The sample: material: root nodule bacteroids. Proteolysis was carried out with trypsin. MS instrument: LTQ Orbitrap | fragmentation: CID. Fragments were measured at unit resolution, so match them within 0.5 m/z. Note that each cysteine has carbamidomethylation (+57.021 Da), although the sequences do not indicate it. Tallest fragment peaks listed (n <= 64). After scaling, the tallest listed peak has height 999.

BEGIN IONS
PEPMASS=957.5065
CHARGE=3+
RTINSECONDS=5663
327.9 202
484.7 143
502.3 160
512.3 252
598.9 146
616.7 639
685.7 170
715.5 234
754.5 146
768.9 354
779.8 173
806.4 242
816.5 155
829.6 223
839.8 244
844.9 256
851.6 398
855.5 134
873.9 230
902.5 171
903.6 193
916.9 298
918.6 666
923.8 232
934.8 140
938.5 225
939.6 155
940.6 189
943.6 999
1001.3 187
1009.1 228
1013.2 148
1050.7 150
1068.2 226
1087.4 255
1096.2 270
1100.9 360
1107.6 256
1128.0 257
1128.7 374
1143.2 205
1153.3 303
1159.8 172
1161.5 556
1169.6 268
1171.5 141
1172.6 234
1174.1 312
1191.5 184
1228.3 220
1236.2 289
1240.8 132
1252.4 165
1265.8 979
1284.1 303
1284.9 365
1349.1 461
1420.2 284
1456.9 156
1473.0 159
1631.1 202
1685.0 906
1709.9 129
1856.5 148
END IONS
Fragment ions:
- 715.5: y6
- 829.6: y7 +N
- 943.6: y8 +N
- 1161.5: y10 +FA
- 851.6: y16++
- 1265.8: y24++
- 1169.6: b11
- 1240.8: b12 +A
- 1709.9: b17
- 855.5: b17++
- 1128.0: b22++
- 1284.1: b25++ +QAL
- 1349.1: b26++ +E
- 616.7: y5 or y11++
ID: LVQPGFPIVAFAPDDAAFANNVQALER
ID confidence: very likely
Modifications: none
Precursor mass error: +7.4 ppm
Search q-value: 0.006
Residues whose order the peaks leave open: L1-Q3, P4-F11, P13-A17, F18-A19, Q23-L25